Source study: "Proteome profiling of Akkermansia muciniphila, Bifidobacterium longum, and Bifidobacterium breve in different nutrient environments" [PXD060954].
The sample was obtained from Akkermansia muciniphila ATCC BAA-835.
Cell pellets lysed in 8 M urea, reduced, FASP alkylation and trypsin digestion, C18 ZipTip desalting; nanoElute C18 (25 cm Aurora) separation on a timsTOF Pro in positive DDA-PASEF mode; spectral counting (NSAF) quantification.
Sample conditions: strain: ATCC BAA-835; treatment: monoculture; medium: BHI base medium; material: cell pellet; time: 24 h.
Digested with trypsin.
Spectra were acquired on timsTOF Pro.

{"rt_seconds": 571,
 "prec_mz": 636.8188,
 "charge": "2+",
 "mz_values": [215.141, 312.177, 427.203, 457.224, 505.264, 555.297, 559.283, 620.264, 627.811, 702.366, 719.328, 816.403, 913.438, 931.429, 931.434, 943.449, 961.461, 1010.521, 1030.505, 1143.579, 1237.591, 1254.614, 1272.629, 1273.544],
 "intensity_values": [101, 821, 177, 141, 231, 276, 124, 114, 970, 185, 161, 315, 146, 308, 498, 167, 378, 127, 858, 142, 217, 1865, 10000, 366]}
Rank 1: EIVDNFKDHR (prob. 0.99)
PTMs: none
Molecular formula: C55H85N17O18
Precursor error: -2.2 ppm
Cleavages seen: 8 of 9
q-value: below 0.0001
Protein match: Tetratricopeptide TPR_2 repeat protein (Amuc_0544, B2UP12)
Residues: 563-572
Taxon: Akkermansia muciniphila
Observed mass: 1271.623 Da
Matched peaks: 312.177: y2 | 427.203: y3 | 555.297: y4 | 702.366: y5 | 816.403: y6 | 931.434: y7 | 1030.505: y8 | 1143.579: y9 | 457.224: b4 | 961.461: b8 | 913.438: y7-H2O | 943.449: b8-H2O | 215.141: a2 | 627.811: parent-H2O++ | 1272.629: parent